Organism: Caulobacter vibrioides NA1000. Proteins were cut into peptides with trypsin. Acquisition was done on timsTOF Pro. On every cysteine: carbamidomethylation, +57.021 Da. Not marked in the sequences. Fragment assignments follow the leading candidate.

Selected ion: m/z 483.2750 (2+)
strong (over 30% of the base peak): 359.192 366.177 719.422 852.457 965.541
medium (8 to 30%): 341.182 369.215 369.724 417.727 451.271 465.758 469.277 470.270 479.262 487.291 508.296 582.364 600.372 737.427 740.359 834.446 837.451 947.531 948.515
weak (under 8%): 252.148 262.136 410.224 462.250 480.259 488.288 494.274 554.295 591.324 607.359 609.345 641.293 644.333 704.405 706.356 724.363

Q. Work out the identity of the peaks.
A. prec (965.541), b3 (366.177), y3 (359.192), y7 (852.457), y6-H2O (719.422), y6(2+) (369.215), y6 (737.427), y5 (600.372), y4 (487.291), b4 (479.262), y7-H2O (834.446), y7-H2O(2+) (417.727), y5-H2O (582.364), y4-NH3 (470.270), y3-H2O (341.182), y4-H2O (469.277), b7(2+) (410.224), y2 (262.136), b6 (704.405), DHIK internal (494.274), b5 (607.359)

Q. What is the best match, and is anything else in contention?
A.
1) LDHIKPDK (very strong, 99%)

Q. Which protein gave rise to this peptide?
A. ATP-dependent transporter SufC (sufC, A0A0H3C8K7), residues 208 to 215.

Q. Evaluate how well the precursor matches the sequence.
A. The m/z calculates to 483.2744, so the error is +1.3 ppm.

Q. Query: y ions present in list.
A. y2, y3, y4, y5, y6 and y7.

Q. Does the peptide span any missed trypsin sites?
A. It has none.